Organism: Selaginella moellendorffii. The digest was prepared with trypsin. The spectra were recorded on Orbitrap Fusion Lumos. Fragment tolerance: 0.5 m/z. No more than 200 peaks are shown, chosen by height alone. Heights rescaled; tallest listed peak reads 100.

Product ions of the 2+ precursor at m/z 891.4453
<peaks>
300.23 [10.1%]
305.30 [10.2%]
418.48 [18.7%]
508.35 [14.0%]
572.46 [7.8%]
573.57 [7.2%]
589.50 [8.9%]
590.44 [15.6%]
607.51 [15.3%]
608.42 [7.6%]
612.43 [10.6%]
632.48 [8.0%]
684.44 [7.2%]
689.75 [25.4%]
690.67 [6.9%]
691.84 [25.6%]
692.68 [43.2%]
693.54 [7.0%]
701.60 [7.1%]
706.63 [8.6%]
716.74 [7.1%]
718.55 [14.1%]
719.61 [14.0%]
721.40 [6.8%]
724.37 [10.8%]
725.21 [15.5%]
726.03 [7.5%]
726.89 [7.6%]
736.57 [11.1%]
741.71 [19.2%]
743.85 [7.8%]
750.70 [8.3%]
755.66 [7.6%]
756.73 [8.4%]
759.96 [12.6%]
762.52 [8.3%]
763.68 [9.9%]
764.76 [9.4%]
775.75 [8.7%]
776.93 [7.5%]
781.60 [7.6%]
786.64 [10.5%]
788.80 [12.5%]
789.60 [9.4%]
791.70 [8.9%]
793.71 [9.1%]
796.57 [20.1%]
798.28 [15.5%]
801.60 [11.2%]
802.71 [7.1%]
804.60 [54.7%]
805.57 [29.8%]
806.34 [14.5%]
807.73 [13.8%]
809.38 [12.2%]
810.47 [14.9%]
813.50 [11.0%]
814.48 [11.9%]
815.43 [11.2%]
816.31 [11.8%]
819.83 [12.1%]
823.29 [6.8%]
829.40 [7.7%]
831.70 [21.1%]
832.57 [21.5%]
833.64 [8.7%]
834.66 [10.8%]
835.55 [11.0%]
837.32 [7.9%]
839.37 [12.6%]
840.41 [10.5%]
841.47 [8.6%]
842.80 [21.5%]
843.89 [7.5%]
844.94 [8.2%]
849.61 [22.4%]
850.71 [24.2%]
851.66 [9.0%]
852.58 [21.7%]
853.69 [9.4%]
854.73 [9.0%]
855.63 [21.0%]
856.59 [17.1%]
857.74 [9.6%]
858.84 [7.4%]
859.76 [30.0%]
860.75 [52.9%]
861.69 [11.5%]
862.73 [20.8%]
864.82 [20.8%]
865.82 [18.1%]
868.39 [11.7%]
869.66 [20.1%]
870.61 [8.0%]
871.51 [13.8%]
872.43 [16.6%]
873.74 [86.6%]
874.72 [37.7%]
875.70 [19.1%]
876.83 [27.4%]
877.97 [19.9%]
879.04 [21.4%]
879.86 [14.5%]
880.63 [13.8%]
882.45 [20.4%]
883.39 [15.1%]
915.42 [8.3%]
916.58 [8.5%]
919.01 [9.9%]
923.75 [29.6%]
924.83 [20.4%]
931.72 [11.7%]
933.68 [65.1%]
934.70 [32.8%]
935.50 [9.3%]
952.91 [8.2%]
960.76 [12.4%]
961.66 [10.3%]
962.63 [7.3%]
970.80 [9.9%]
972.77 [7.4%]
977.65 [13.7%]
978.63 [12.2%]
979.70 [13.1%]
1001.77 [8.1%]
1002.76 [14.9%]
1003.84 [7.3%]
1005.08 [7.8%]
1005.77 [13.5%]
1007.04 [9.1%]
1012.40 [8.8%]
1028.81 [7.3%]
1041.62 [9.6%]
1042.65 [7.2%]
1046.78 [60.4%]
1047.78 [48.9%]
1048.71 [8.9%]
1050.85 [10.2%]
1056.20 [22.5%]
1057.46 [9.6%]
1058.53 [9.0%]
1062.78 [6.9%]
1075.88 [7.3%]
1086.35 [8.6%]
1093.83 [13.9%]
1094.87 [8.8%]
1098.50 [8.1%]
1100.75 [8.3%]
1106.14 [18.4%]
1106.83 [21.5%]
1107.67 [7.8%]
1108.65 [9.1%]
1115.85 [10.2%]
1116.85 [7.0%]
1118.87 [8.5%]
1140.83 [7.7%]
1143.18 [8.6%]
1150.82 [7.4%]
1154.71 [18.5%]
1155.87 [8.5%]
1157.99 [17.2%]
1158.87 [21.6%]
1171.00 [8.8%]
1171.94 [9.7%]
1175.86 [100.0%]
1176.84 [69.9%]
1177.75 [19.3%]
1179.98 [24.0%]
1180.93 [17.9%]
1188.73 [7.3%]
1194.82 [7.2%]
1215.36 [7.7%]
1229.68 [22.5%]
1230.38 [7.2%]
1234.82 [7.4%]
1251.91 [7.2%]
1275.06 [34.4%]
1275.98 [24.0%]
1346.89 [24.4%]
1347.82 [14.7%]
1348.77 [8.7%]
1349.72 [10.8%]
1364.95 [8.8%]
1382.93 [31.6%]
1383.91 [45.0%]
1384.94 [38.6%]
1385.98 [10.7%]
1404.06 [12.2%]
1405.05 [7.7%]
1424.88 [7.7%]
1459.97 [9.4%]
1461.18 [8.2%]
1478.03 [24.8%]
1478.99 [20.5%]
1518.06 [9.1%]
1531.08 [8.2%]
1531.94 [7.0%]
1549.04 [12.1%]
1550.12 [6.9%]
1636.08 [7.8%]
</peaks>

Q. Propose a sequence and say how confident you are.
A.
1) TYNEVELEDGTIIASK, probability 0.99

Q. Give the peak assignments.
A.
305.30  y3
418.48  y4
632.48  y6
689.75  y7
804.60  y8
933.68  y9
1046.78  y10
1175.86  y11
1275.06  y12
1404.06  y13
1518.06  y14
508.35  b4
607.51  b5
736.57  b6
849.61  b7
1093.83  b9
1150.82  b10
1251.91  b11
1364.95  b12
1478.03  b13
1549.04  b14
1636.08  b15
1028.81  y10-18
589.50  b5-18
590.44  b5-17
718.55  b6-18
831.70  b7-18
832.57  b7-17
1234.82  b11-17
1346.89  b12-18
1459.97  b13-18
608.42  b5 isotope
690.67  y7 isotope
805.57  y8 isotope
833.64  b7-17 isotope
934.70  y9 isotope
1047.78  y10 isotope
1094.87  b9 isotope
1176.84  y11 isotope
1275.98  y12 isotope
1405.05  y13 isotope
1478.99  b13 isotope
1550.12  b14 isotope

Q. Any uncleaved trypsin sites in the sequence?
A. No, none.

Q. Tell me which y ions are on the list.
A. y3, y4, y6, y7, y8, y9, y10, y11, y12, y13 and y14.